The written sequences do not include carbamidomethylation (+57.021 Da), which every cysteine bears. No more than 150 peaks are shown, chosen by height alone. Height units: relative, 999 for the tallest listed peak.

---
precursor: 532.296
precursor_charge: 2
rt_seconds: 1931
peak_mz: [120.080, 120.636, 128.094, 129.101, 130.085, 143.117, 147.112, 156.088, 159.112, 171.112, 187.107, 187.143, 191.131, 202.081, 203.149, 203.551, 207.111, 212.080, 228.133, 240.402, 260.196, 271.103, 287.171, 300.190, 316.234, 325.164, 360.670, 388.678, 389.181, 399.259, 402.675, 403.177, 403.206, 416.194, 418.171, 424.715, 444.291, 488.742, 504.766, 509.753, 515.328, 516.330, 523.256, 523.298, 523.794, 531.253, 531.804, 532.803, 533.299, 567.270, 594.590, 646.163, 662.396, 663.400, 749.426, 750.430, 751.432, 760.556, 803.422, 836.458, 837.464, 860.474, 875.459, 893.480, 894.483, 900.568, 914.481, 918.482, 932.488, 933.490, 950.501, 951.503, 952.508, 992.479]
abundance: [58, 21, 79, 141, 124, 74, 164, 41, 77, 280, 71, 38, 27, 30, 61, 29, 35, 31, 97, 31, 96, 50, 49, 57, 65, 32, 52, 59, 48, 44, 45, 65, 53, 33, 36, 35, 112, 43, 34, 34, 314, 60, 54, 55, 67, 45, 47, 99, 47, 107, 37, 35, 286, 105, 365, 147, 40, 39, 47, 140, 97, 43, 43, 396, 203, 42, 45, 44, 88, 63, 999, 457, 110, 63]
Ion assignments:
* 120.08 = immonium F
* 143.12 = a(2)
* 171.11 = b(2)
* 202.08 = int(GGS)
* 203.15 = y(1)
* 228.13 = b(3)
* 316.23 = y(2)
* 444.29 = y(3)
* 515.33 = y(4)
* 516.33 = y(4) M+1
* 662.40 = y(5)
* 663.40 = y(5) M+1
* 749.43 = y(6)
* 750.43 = y(6) M+1
* 751.43 = y(6) M+2
* 836.46 = y(7)
* 837.46 = y(7) M+1
* 893.48 = y(8)
* 894.48 = y(8) M+1
* 932.49 = y(9)-18
* 933.49 = y(9)-18 M+1
* 950.50 = y(9)
* 951.50 = y(9) M+1
* 952.51 = y(9) M+2
Candidate: LGGSSFAQIR[+28.0313] (prob. 0.90)
PTMs: dimethylation on R10
Calculated monoisotopic mass: 1062.5822 Da
Cleavages seen: 9 of 9
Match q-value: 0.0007
Protein: Phosphoribosylformylglycinamidine synthase (purL, A5FAQ1)
Location: 780-789
Residues whose order the peaks leave open: none

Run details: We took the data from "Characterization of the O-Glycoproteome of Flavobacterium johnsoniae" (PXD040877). Source species: Flavobacterium johnsoniae UW101. Sample details: strain: UW101; material: soluble fraction; extract: SDS-PAGE gel bands, trypsin digest. The peptides come from proteins digested with trypsin. Spectra from Orbitrap Fusion Lumos.